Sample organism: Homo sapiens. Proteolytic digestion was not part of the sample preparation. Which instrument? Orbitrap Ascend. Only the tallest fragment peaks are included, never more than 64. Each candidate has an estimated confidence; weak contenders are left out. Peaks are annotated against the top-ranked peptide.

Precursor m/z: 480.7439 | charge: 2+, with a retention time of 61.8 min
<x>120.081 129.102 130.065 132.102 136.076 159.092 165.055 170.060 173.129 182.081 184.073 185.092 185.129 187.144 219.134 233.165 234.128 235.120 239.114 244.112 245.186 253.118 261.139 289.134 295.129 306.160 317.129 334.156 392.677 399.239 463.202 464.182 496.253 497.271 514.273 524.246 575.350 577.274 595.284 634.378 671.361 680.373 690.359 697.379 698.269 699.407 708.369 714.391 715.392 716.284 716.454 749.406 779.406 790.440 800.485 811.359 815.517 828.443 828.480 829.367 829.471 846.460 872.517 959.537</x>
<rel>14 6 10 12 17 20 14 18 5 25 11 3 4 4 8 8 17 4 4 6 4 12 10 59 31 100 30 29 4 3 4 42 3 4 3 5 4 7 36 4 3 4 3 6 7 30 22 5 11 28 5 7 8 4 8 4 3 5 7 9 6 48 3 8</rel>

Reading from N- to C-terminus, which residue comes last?
Tyrosine, Y.

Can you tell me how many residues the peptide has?
9 amino acid residues.

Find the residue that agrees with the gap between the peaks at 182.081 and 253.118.
That is a gap of 71.037, so it matches alanine (A) (residue mass 71.037).

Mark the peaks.
136.076: Imm-Y
182.081: y1
239.114: b2
253.118: y2
496.253: a5
524.246: b5
577.274: b6-H2O
595.284: b6
680.373: a7
690.359: b7-H2O
708.369: b7
779.406: b8

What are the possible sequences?
  THDGIAIAY, 98%

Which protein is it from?
DNA mismatch repair protein Msh3 (MSH3, P20585), residues 983 to 991.

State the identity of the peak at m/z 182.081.
Ion y1 is the peak at m/z 182.081: the last residue (Y), charge 1+.

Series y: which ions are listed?
y1 and y2.